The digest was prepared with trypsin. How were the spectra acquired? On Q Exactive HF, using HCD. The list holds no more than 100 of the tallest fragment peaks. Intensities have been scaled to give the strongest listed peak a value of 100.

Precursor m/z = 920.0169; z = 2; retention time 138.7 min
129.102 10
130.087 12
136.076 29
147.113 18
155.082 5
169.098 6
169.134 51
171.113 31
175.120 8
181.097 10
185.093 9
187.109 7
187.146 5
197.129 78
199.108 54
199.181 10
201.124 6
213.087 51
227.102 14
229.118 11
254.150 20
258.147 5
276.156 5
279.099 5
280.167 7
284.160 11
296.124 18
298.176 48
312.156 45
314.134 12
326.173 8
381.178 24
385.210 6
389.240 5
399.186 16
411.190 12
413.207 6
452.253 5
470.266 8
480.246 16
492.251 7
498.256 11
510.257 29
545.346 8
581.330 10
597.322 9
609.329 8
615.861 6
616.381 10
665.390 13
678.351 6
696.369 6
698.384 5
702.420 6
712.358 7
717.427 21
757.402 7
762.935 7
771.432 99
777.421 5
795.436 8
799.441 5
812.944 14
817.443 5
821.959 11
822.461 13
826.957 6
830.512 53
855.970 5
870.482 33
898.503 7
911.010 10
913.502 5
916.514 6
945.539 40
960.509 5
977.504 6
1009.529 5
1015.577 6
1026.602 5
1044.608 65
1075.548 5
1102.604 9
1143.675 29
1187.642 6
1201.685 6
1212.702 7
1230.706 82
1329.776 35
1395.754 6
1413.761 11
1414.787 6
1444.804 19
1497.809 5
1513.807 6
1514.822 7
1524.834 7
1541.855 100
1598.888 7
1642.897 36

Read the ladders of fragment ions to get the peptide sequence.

Precursor m/z 920.0169 at 2+ works out to 1838.019 Da neutral mass.

y ladder (C-terminus first), start = water + proton (19.018):
y1 147.113: +128.095 = K
y2 276.156: +129.043 = E
y3 389.240: +113.084 = L/I
y4 545.346: +156.106 = R
y5 616.381: +71.035 = A
y6 717.427: +101.046 = T
y7 830.512: +113.085 = L/I
y8 945.539: +115.027 = D
y9 1044.608: +99.069 = V
y10 1143.675: +99.067 = V
y11 1230.706: +87.031 = S
y12 1329.776: +99.070 = V
y13 1444.804: +115.028 = D
y14 1541.855: +97.051 = P
y15 1642.897: +101.042 = T
What is left from the last y ion to MH+: 196.13 = a gap that may be P + V (this step gives no order)

b ions: N-terminus first, starting mass one proton (1.007):
b2 197.129: +196.122 = a gap that may be P + V (this step gives no order)
b3 298.176: +101.047 = T
b5 510.257: +212.081 = a gap that may be D + P (this step gives no order)
b6 609.329: +99.072 = V
b ion 1009.529: +400.200 = a gap (residues unknown)

The steps fix [gap 196.122]TPDVSVVDLTARLEK, where a mass stands for residues that they leave open. Read L as L or I.

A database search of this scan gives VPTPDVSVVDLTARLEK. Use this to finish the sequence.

Gap 196.122 -> VP (196.121)
The peptide's calculated mass is 1838.015 Da.

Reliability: 0.99
Explained peaks:
ion	m/z
y1-H2O	129.10
y1-NH3	130.09
y1	147.11
int(VS-H2O)	169.10
a2	169.13
int(PT-CO)	171.11
int(PT-H2O)	181.10
int(PD-CO)	185.09
int(VS)	187.11
b2	197.13
int(PT)	199.11
int(DL-CO)	201.12
int(PD)	213.09
int(DL)	229.12
y2-H2O	258.15
y2	276.16
b3-H2O	280.17
int(TPD-H2O)	296.12
b3	298.18
int(PDV)	312.16
int(TPD)	314.13
y3	389.24
int(PDVS)	399.19
int(PTPD)	411.19
int(TPDV)	413.21
b5-H2O	492.25
int(PDVSV)	498.26
b5	510.26
y4	545.35
a6	581.33
int(PDVSVV)	597.32
b6	609.33
y11 2+	615.86
y5	616.38
y12 2+	665.39
b7-H2O	678.35
y6	717.43
y14 2+	771.43
b8-H2O	777.42
y15-H2O 2+	812.94
y15 2+	821.96
y15 2+ isotope	822.46
y7	830.51
y16 2+	870.48
precursor-H2O 2+	911.01
y8	945.54
b10	1009.53
y9-H2O	1026.60
y9	1044.61
y10	1143.68
y11-H2O	1212.70
y11	1230.71
y12	1329.78
y13	1444.80
y14-NH3	1524.83
y14	1541.86
y15	1642.90